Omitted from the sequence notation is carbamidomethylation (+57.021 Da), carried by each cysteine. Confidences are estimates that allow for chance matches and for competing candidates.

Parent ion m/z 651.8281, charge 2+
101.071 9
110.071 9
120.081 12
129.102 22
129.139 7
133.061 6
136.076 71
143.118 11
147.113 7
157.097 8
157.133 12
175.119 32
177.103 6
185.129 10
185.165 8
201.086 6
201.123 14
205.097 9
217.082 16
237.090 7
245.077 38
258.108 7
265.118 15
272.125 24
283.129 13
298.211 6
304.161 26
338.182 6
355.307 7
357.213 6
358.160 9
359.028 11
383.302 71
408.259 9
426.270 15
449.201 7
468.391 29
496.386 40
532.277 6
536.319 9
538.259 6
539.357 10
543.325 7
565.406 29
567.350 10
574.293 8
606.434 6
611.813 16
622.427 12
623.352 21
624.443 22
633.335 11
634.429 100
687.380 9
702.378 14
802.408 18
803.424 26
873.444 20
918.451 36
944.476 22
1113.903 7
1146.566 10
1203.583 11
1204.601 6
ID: VGDLDTAVLDER [firm]
Modified residues: none
Calculated mass: 1301.6463 Da
Precursor mass error: -3.6 ppm
Matched intensity: 21%
Backbone bonds with an ion: 9 of 11
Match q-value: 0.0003
From protein: Biotin-dependent 3-methylcrotonyl-coenzyme A carboxylase alpha1 subunit (accA1, P9WPQ3)
Measured neutral mass: 1301.642 Da
Order not shown by the fragments: A7-V8, L9-D10
Annotation: 175.12 [y1] | 304.16 [y2] | 532.28 [y4] | 702.38 [y6] | 803.42 [y7] | 918.45 [y8] | 1146.57 [y10] | 1203.58 [y11] | 157.10 [b2] | 272.13 [b3] | 129.10 [a2] | 358.16 [LDE internal]

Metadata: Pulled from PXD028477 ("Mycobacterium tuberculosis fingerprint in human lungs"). The study covers Homo sapiens and Mycobacterium tuberculosis H37Rv. Recorded for this sample: material: exhaled breath condensate; extract: total protein, trypsin digest. Cleavage enzyme: trypsin. MS/MS acquired on Q Exactive HF-X.